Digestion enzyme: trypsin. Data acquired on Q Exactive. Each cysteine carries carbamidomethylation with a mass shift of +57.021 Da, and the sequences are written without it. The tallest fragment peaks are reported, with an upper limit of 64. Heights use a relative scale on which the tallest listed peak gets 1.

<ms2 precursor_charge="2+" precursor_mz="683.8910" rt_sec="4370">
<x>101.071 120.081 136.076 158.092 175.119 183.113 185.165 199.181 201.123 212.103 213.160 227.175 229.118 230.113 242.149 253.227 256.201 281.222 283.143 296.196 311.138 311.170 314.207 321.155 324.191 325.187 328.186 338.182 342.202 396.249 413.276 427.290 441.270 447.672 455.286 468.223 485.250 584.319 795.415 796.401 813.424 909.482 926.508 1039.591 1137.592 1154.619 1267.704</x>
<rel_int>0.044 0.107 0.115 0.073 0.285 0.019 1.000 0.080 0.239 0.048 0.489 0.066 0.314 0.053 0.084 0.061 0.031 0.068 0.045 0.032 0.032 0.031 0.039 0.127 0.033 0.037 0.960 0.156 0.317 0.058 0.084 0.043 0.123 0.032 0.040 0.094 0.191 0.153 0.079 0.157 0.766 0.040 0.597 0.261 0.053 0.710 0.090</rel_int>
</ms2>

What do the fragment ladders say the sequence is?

Precursor neutral mass is 1365.767 Da (m/z 683.8910, charge state 2+).

y-ion series, C-terminus onward, starting at 19.018 (water plus a proton):
y1 175.119: +156.101 = R
y2 338.182: +163.063 = Y
y3 485.250: +147.068 = F
y4 584.319: +99.069 = V
y6 813.424: +229.105 = a gap that fits Q + T (order open)
y7 926.508: +113.084 = L/I
y8 1039.591: +113.083 = L/I
y9 1154.619: +115.028 = D
y10 1267.704: +113.085 = L/I
The whole peptide (MH+) lies 99.07 above the last y ion, matching V

The b-ion series, read from the N-terminus, with a start of 1.007 (one proton):
b2 213.160: +212.153 = a gap that fits L/I + V (order open)
b3 328.186: +115.026 = D
b4 441.270: +113.084 = L/I

Reading, N- to C-terminus: VLDLL[229.105 Da]VFYR (unresolved stretches are given as masses). Leu and Ile weigh the same, so both are written L.

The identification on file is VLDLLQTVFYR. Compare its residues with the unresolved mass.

Gap 229.105 -> QT (229.106)
Calculated mass 1365.766 Da; observed 1365.767 Da.

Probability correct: 0.99
Fragment assignments: y1 at 175.12, y2 at 338.18, y3 at 485.25, y4 at 584.32, y6 at 813.42, y7 at 926.51, y8 at 1039.59, y9 at 1154.62, y10 at 1267.70, b2 at 213.16, b3 at 328.19, b4 at 441.27, y1-NH3 at 158.09, y2-NH3 at 321.16, y3-NH3 at 468.22, y6-H2O at 795.42, y6-NH3 at 796.40, y7-NH3 at 909.48, y9-NH3 at 1137.59, a2 at 185.17, a4 at 413.28, int. TV-H2O at 183.11, int. LL-CO at 199.18, int. TV at 201.12, int. QT-H2O at 212.10, int. LL at 227.18, int. LD at 229.12, int. QT at 230.11, int. LQ at 242.15, int. FY-CO at 283.14, int. FY at 311.14, int. LDL at 342.20, int. LDLL at 455.29, immonium Q at 101.07, immonium F at 120.08, immonium Y at 136.08